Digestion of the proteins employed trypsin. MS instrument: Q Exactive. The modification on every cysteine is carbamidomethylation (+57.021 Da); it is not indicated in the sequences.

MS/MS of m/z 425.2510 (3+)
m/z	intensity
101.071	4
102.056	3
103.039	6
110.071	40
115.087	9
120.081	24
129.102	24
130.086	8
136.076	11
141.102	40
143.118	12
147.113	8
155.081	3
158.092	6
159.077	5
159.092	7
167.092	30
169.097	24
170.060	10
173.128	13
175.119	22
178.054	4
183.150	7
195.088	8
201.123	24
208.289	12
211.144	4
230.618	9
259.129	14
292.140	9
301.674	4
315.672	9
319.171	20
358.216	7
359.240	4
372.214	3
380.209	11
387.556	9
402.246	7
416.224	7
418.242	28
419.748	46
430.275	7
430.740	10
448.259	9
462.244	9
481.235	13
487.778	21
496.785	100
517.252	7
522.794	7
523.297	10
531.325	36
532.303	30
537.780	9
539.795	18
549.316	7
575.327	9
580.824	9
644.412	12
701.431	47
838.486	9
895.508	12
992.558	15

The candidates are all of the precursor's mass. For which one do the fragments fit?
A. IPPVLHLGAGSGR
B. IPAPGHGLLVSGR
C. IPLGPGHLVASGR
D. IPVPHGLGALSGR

Answer B: IPAPGHGLLVSGR.

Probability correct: 0.99
Peak identities: 175.12 y1, 319.17 y3, 418.24 y4, 531.33 y5, 644.41 y6, 701.43 y7, 838.49 y8, 419.75 y8 2+, 895.51 y9, 448.26 y9 2+, 992.56 y10, 496.79 y10 2+, 532.30 y11 2+, 580.82 y12 2+, 387.56 y12 3+, 211.14 b2, 315.67 b7 2+, 372.21 b8 2+, 158.09 y1-NH3, 487.78 y10-H2O 2+, 523.30 y11-H2O 2+, 183.15 a2, 141.10 int PA-CO, 155.08 int PG, 167.09 int GH-CO, 169.10 int PA, 195.09 int GH, 292.14 int PGH, 462.24 int PGHGL, 517.25 int PAPGHG, 575.33 int PGHGLL, 110.07 imm(H)